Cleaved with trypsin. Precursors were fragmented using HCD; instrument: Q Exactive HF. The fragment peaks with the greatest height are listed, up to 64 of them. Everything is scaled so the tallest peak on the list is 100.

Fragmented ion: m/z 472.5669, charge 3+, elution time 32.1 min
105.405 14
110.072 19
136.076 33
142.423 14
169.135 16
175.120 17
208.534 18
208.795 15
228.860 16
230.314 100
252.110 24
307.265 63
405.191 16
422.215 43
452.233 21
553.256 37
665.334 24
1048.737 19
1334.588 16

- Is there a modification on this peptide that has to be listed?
  No reportable modification.

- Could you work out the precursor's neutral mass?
  1414.679 Da. Working: subtract the proton mass 1.00728 from the m/z, then multiply by 3.

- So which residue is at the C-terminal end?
  Arginine (R).

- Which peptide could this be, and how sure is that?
  NHGIMPTNVNYR
Match probability: 99%

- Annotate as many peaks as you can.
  {"175.120": "y1", "452.233": "y3", "665.334": "y5", "252.110": "b2", "422.215": "b4", "553.256": "b5", "405.191": "b4-NH3", "110.072": "imm(H)", "136.076": "imm(Y)"}

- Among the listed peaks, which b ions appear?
  b2, b4 and b5.